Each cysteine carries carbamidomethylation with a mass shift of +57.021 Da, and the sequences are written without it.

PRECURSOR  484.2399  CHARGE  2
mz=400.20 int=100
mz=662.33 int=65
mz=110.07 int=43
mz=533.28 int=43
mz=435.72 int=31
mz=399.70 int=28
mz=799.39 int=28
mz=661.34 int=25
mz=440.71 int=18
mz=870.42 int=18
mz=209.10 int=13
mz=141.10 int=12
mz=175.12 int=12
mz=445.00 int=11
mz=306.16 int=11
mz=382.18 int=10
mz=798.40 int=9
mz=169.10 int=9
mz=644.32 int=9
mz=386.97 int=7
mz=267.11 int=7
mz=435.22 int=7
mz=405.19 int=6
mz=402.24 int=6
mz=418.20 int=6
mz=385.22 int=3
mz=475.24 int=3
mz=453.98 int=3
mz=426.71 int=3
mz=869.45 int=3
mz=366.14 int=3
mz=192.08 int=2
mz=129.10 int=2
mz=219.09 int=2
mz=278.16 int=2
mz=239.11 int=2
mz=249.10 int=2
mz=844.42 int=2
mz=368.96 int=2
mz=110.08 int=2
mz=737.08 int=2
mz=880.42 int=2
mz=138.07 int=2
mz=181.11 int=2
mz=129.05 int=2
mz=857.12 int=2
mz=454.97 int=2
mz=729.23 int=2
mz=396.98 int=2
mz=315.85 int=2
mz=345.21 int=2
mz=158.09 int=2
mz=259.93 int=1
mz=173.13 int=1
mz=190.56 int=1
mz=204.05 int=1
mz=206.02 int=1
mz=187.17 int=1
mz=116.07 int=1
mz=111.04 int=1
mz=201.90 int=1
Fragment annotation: 110.07 Imm-H, 141.10 a2, 158.09 y1-NH3, 169.10 b2, 175.12 y1, 181.11 internal AH-CO, 209.10 internal AH, 239.11 internal HQ(deam)-CO, 267.11 internal HQ(deam), 278.16 a3, 306.16 b3, 385.22 y3-NH3, 400.20 y6^2+, 402.24 y3, 435.72 y7^2+, 475.24 precursor-H2O^2+, 533.28 y4, 662.33 y5, 799.39 y6, 870.42 y7
Candidate: PAHQ(deam)MNLR
Posterior probability: 99%
Chemical formula: C40H66N14O12S
Theoretical neutral mass: 966.4705 Da
Precursor error: -5.5 ppm
Explained intensity: 68%
Backbone bonds with an ion: 6 of 7
Protein match: Fermitin family homolog 2 (FERMT2, Q96AC1)
Location: 417-424
Neutral mass: 966.465 Da
Order not fixed by the main ion series: N6-L7

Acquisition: The sample is from Homo sapiens. Acquired with HCD fragmentation.